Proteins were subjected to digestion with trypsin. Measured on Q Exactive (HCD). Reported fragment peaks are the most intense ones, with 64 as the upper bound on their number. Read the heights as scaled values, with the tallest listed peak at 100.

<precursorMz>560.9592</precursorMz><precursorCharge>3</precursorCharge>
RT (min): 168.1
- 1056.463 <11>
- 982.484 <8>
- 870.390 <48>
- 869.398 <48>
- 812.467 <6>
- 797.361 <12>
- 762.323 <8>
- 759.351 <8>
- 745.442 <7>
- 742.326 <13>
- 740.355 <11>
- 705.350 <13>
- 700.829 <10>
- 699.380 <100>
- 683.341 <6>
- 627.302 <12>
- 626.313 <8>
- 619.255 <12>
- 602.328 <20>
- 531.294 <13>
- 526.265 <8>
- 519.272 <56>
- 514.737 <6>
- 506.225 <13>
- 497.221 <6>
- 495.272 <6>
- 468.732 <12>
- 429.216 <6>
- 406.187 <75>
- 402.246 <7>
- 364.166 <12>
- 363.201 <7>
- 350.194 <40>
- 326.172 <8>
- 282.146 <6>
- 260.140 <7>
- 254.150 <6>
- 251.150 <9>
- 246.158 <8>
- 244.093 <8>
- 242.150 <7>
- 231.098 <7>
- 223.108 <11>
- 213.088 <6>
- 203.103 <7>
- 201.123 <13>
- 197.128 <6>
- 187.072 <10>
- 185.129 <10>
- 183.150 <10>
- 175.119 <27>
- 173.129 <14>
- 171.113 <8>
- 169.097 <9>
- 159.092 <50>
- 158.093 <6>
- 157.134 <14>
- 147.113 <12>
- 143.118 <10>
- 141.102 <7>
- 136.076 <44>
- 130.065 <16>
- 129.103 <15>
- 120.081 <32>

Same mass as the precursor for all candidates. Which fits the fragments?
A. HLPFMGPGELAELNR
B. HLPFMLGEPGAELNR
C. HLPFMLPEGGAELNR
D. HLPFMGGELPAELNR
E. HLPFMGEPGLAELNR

Candidate D. The number of matched b and y ions is 8 for A, 7 for B, 7 for C, 14 for D and 8 for E.

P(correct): 99%
Marked peaks: y(1) 175.119; y(3) 402.246; y(4) 531.294; y(5) 602.328; y(6) 699.380; y(6)++ 350.194; y(7) 812.467; b(2) 251.150; b(4) 495.272; b(5) 626.313; b(6) 683.341; b(7) 740.355; b(8) 869.398; b(9) 982.484; y(1)-NH3 158.093; y(10)-H2O++ 519.272; int(GGE) 244.093; int(PFMGGE) 619.255; immonium F 120.081